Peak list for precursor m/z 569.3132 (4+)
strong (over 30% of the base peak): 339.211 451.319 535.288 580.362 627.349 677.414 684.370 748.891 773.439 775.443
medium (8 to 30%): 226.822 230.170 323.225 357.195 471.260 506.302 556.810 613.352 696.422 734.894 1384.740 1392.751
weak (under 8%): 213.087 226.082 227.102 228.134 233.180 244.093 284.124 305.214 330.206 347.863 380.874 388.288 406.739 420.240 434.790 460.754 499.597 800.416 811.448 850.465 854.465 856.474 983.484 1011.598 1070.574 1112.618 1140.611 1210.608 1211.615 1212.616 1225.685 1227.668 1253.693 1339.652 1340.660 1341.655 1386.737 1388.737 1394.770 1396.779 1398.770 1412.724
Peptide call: (tmtpro)-DRHVEQALNETPEK(tmtpro)
Assignment confidence: 99%
Modified residues: a TMTpro tag on the N-terminus and a TMTpro tag on K14
Chemical formula: C85[13C]14H162N24[15N]4O32
Precursor mass error: -1.1 ppm
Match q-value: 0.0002
Observed mass: 2273.224 Da
Labelled peaks:
mz,ion
226.082,internal-NE-H2O
227.102,internal-PE
228.134,internal-LN
244.093,internal-NE
305.214,cleaved tag
330.206,y3-H2O 2+
339.211,y3 2+
357.195,b6 3+
380.874,b7 3+
406.739,b4 2+
420.240,b1
451.319,y1
471.260,b5 2+
499.597,b10 3+
535.288,b6 2+
580.362,y2
627.349,b8 2+
677.414,y3
684.370,b9 2+
748.891,b10 2+
1112.618,a7
1140.611,b7
1253.693,b8

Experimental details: Digested with trypsin. Instrument | Orbitrap Fusion Lumos.